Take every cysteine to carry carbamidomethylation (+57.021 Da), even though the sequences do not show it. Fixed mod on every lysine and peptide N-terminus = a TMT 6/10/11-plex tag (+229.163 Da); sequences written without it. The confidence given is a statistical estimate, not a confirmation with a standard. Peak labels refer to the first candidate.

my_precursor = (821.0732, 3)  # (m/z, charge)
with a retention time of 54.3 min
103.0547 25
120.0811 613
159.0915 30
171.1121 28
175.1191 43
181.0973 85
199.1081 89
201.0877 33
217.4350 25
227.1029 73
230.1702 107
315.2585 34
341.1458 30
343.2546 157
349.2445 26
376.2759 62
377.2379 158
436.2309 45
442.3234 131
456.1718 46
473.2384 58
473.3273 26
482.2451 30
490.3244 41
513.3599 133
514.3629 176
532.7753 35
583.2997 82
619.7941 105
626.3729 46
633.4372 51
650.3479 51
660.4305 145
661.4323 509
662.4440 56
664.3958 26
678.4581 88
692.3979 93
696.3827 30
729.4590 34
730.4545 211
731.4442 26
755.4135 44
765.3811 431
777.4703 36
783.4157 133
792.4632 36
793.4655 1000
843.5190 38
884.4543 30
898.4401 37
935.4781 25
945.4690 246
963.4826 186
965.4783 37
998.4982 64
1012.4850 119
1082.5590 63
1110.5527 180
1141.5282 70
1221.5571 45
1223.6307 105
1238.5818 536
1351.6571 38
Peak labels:
120.0811 imm F
171.1121 int PT-CO
175.1191 y(1)
181.0973 int PT-H2O
199.1081 int PT
227.1029 int PE
230.1702 tag ion
315.2585 a(1)
341.1458 int PEN
343.2546 b(1)
436.2309 y(3)
456.1718 int PEND
490.3244 b(2)
583.2997 y(4)
619.7941 y(10)(2+)
650.3479 b(3)
696.3827 y(5)
765.3811 b(4)
783.4157 y(6)
898.4401 y(7)
945.4690 b(6)-H2O
963.4826 b(6)
1012.4850 y(8)
1082.5590 a(7)
1110.5527 b(7)
1141.5282 y(9)
1221.5571 y(10)-NH3
1223.6307 b(8)
1238.5818 y(10)
1351.6571 y(11)
Interpretation: LFCDPTFLPENDSLFFNR
Estimated confidence: 99%
Formula: C111[13C]4H166N25[15N]O32S
Error: -0.4 ppm
Share of listed intensity explained: 52%
Backbone bonds with an ion: 15 of 17
Protein match: Calpain-6 (Capn6, O88501)
Position in protein: 26-43
Organism: Rattus norvegicus
Order not fixed by the main ion series: P5-T6, F16-N17

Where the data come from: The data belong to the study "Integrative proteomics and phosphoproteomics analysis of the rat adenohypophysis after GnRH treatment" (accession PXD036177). In terms of species, the sample is from Rattus norvegicus. Conditions of this sample: material: adenohypophysis; multiplexed conditions: negative control and GnRH (gonadorelin) treated. Digest: trypsin. The fragmentation method was HCD, and the measurements were made on Q Exactive HF.